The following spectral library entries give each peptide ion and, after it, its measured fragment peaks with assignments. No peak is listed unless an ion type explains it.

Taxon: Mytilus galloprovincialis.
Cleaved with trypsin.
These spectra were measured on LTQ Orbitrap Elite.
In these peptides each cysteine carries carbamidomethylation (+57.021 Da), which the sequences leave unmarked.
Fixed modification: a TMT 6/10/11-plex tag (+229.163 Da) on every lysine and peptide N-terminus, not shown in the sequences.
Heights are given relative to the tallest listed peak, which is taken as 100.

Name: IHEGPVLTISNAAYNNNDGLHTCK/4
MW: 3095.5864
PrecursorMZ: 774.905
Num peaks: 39
110.071 13 imm. H
136.076 11 imm. Y
169.134 13 int. PV-CO
186.087 5 int. NA
187.144 9 int. LT-CO
197.128 4 int. PV
202.082 10 int. SN
215.139 4 int. LT
230.170 26 intact tag
273.119 14 int. SNA
315.259 7 a1
343.254 13 b1
344.156 3 int. SNAA
376.275 10 y1
480.313 27 b2
536.306 20 y2
581.360 4 a3
609.355 29 b3
637.354 35 y3
648.366 4 b4-H2O
666.378 100 b4
735.435 8 a5
756.400 10 y4-H2O
763.428 41 b5
834.502 95 a6
862.499 60 b6
887.495 3 y5
944.518 16 y6
947.586 8 a7
975.583 17 b7
1058.619 41 b8-H2O
1059.538 6 y7
1076.624 10 b8
1173.593 5 y8
1258.725 3 b10-H2O
1270.596 4 y9-NH3
1287.633 5 y9
1384.659 4 y10-NH3
1564.735 5 y11
Reliability: 99%

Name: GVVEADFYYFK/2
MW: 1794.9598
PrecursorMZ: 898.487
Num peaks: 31
120.081 14 imm. F
136.075 25 imm. Y
230.170 90 intact tag
259.196 9 a1
287.192 47 b1
298.104 4 int. EAD-H2O
316.114 7 int. EAD
334.141 5 int. ADF
358.265 56 a2
376.275 28 y1
386.260 61 b2
415.181 5 int. VEAD
426.166 3 int. DFY
457.334 13 a3
485.328 33 b3
523.344 27 y2
586.376 15 a4
614.371 41 b4
657.413 3 a5
685.408 10 b5
686.408 23 y3
782.421 2 b6-H2O
800.435 100 b6
849.470 12 y4
919.509 16 a7
947.503 31 b7
996.538 11 y5
1082.570 12 a8
1110.570 19 b8
1182.593 6 y7
1410.711 2 y9
Reliability: 99%

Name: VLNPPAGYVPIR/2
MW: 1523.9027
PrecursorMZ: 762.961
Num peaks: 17
136.076 5 imm. Y
175.119 17 y1
230.170 100 intact tag
301.244 30 a1
329.239 41 b1
368.230 14 y3-NH3
385.257 10 y3
442.324 17 b2
528.371 9 a3
556.364 42 b3
585.305 14 int. PPAGYV
775.444 9 y7
872.498 12 y8
969.552 60 y9
1041.592 9 b8
1083.593 29 y10
1196.677 46 y11
Reliability: 99%

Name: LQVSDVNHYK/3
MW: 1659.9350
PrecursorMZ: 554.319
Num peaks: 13
101.071 5 imm. Q
110.071 56 imm. H
136.076 8 imm. Y
230.170 100 intact tag
315.259 11 a1
343.254 19 b1
376.276 35 y1
471.312 36 b2
539.339 38 y2
542.386 5 a3
570.381 8 b3
676.394 6 y3
772.440 49 b5
Reliability: 99%